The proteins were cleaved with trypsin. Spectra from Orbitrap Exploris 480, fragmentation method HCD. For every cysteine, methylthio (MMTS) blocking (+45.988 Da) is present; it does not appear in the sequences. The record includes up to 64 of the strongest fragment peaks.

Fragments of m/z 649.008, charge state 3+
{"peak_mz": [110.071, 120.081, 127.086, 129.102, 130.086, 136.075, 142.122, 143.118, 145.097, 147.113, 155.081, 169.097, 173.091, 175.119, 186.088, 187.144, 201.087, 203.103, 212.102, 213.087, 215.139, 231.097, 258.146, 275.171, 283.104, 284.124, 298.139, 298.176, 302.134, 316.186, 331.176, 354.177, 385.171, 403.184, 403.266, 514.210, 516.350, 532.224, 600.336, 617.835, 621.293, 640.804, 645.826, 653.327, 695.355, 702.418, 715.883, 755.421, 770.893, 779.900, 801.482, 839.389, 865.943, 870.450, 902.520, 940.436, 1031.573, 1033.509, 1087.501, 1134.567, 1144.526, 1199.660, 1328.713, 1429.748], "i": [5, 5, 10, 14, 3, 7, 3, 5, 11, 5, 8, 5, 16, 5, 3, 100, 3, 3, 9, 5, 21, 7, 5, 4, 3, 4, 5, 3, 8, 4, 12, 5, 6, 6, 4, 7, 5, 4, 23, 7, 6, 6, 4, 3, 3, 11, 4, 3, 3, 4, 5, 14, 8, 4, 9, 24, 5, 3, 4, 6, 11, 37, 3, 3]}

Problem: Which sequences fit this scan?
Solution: TITAETEPAETVADLKQK
Estimated probability: 99%

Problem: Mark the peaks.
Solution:
  187.14 a2+
  1199.66 y11+
  600.34 y11++
  215.14 b2+
  173.09 internal-TA
  129.10 y1-H2O+
  145.10 internal-TA-CO
  1144.53 b11+
  702.42 y6+
  302.13 internal-TAE
  865.94 y16++
  155.08 internal-TA-H2O
  231.10 internal-ET
  403.18 internal-TAET
  213.09 internal-ET-H2O
  147.11 y1+
  1031.57 y9+
  258.15 y2-NH3+
  298.14 internal-EPA
  801.48 y7+
  169.10 internal-PA
  516.35 y4+
  779.90 y14++
  284.12 internal-TAE-H2O
  275.17 y2+
  316.19 b3+
  403.27 y3+
  203.10 internal-ET-CO
  1328.71 y12+
  130.09 y1-NH3+
  770.89 y14-H2O++
  201.09 internal-AE
  298.18 b3-H2O+
  1429.75 y13+

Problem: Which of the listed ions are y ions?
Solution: y1, y2, y3, y4, y6, y7, y9, y11, y12, y13, y14 and y16.